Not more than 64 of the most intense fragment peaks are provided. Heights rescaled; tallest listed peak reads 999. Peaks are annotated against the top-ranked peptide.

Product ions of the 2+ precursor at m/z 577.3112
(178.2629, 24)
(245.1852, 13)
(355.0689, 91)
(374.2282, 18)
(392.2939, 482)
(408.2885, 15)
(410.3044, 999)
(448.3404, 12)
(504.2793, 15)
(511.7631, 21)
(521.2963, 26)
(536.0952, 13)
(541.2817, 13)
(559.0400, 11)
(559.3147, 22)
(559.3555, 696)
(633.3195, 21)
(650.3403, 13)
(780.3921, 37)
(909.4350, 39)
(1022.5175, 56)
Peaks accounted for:
245.1852 y2 +LL
374.2282 y3 +E
521.2963 y4 +F
650.3403 y5 +E
504.2793 b4
633.3195 b5 +E
780.3921 b6 +F
909.4350 b7 +E
1022.5175 b8 +L
Potential peptides: {"VYLQEFELL": "90%"}
Modified residues: none
Monoisotopic mass: 1152.6067 Da
Matched intensity: 9%
Bond coverage: 5 of 8
From protein: WASH complex subunit 4 (WASHC4, Q2M389)
Protein's organism: Homo sapiens
Neutral mass: 1152.608 Da
Residues whose order the peaks leave open: V1-Q4

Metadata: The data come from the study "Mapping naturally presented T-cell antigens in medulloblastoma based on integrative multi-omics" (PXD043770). Organism of origin: Homo sapiens. The sample: material: brain tumor tissue; clinical group: medulloblastoma; extract: HLA class I immunoprecipitation (W6/32). Proteolytic digestion was not part of the sample preparation. Instrument: Orbitrap Fusion Lumos (fragmentation by CID).